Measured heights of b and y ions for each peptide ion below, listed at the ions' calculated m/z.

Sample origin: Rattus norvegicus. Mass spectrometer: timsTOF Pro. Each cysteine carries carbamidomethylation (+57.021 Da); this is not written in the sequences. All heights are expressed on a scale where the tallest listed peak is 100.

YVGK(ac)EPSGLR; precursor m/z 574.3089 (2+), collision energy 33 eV
263.139 12 b2
288.203 8 y2
320.160 9 b3
345.224 11 y3
432.257 1 y4
490.266 9 b4
529.309 96 y5
619.309 11 b5
658.352 63 y6
828.457 15 y7
885.479 100 y8
984.547 11 y9

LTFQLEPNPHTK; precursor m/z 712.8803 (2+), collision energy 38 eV
248.160 82 y2
482.272 41 y4
490.266 71 b4
603.350 53 b5
693.368 80 y6
732.393 31 b6
822.410 65 y7
935.495 81 y8
943.488 23 b8
1063.553 65 y9
1210.621 55 y10
1278.648 100 b11
1311.669 53 y11

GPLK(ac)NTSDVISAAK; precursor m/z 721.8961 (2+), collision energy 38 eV
268.166 25 b3
289.187 15 y3
376.219 66 y4
438.271 63 b4
489.303 60 y5
552.314 31 b5
588.372 59 y6
653.362 40 b6
703.398 13 y7
740.394 26 b7
790.430 20 y8
855.421 23 b8
891.478 34 y9
954.489 26 b9
1005.521 100 y10
1067.573 34 b10
1154.605 17 b11
1175.627 52 y11
1225.642 29 b12
1288.711 31 y12

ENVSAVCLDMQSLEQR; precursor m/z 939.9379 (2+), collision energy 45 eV
244.093 46 b2
343.161 37 b3
430.193 67 b4
432.220 66 y3
501.230 39 b5
545.304 46 y4
600.299 100 b6
632.336 20 y5
760.329 25 b7
760.395 17 y6
891.435 8 y7
988.440 77 b9
1006.462 24 y8
1119.546 61 y9
1279.577 68 y10
1334.572 25 b12

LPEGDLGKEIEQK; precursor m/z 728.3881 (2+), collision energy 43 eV
275.171 100 y2
340.187 28 b3
397.208 31 b4
512.235 32 b5
517.298 20 y4
625.319 83 b6
646.341 60 y5
774.436 53 y6
810.436 26 b8
831.457 6 y7
939.478 67 b9
944.541 47 y8
1052.562 11 b10
1059.568 49 y9
1116.589 40 y10
1181.605 34 b11
1245.632 22 y11
1342.685 28 y12

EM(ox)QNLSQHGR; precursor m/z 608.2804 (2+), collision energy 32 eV
369.199 100 y3
584.290 56 y5
632.271 59 b5
697.374 22 y6
811.417 50 y7

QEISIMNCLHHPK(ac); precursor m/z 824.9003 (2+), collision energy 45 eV
258.108 43 b2
286.176 100 y2
423.235 40 y3
458.225 34 b4
560.294 33 y4
571.309 42 b5
673.378 27 y5
816.392 27 b7
833.409 33 y6
947.452 28 y7
1078.492 38 y8
1191.576 9 y9
1278.608 40 y10
1363.625 33 b11
1391.692 23 y11

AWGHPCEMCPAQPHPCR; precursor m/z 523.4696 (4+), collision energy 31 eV
432.202 80 y3
452.204 91 b4
481.735 100 y8 2+
485.189 79 b8 2+
569.261 40 y4
666.314 59 y5
709.287 64 b6
794.373 38 y6
820.333 64 y13 2+
838.330 8 b7
865.410 38 y7
962.463 8 y8

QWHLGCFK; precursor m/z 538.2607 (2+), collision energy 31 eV
315.145 29 b2
452.204 26 b3
454.212 37 y3
511.233 52 y4
565.288 15 b4
622.310 24 b5
624.317 100 y5
761.376 59 y6
782.340 39 b6
929.409 13 b7
947.456 14 y7

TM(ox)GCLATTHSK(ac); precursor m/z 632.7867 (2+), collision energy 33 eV
249.090 69 b2
276.155 64 y2
306.112 42 b3
413.214 60 y3
466.142 100 b4
514.262 43 y4
579.227 55 b5
615.310 53 y5
650.264 64 b6
686.347 71 y6
751.311 31 b7
799.431 36 y7
959.461 17 y8
989.418 45 b9
1016.483 74 y9
1076.450 16 b10

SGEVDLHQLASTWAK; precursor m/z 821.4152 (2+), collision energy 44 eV
488.199 22 b5
601.283 100 b6
738.342 62 b7
776.430 38 y7
866.400 79 b8
979.484 76 b9
1041.548 45 y9
1050.521 62 b10
1137.553 24 b11
1368.727 10 y12